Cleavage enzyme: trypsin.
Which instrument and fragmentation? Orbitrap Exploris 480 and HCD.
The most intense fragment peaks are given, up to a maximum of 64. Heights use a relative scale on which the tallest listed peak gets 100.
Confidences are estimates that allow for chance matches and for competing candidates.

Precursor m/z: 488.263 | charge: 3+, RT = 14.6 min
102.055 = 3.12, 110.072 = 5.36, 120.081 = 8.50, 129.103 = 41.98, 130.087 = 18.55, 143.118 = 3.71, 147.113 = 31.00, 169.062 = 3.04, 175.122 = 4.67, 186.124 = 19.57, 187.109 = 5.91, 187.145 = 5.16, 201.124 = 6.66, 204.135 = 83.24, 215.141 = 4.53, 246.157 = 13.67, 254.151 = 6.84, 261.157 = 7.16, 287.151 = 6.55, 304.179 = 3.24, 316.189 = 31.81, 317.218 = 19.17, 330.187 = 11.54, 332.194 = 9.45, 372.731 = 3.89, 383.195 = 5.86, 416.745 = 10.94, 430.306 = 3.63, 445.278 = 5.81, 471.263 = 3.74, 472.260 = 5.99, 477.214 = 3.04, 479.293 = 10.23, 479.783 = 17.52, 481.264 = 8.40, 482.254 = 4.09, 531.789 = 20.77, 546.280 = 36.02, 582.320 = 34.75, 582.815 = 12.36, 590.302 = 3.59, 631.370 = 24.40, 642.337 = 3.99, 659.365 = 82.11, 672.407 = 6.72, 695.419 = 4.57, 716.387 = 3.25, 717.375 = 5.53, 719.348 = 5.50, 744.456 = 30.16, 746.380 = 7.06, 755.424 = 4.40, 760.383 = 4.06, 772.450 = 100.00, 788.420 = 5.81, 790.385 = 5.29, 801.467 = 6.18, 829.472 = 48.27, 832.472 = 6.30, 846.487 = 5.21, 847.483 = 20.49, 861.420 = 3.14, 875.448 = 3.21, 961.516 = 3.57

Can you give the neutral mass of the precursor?
First m/z − 1.00728, then × 3: 1461.767 Da.

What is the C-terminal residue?
Lysine (K).

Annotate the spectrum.
a1 = 102.055; immonium H = 110.072; y1-H2O = 129.103; y1-NH3 = 130.087; y1 = 147.113; b2-H2O = 169.062; y2-H2O = 186.124; y2-NH3 = 187.109; y2 = 204.135; y3 = 261.157; int ITT = 316.189; y4 = 332.194; b4-H2O = 383.195; y8++ = 416.745; y5 = 445.278; y9-H2O++ = 472.260; y9++ = 481.264; precursor-H2O+++ = 482.254; y10++ = 531.789; y11++ = 582.320; y7 = 695.419; y8 = 832.472; y9 = 961.516

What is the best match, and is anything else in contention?
EGITTEHIHIAGGK
Reliability: almost certain
Another precursor seems to contribute: FRQNLLGK [z=2] - b2 = 304.179; y3 = 317.218; y4 = 430.306; b4 = 546.280; b5 = 659.365; y6 = 672.407; b6 = 772.450; b7 = 829.472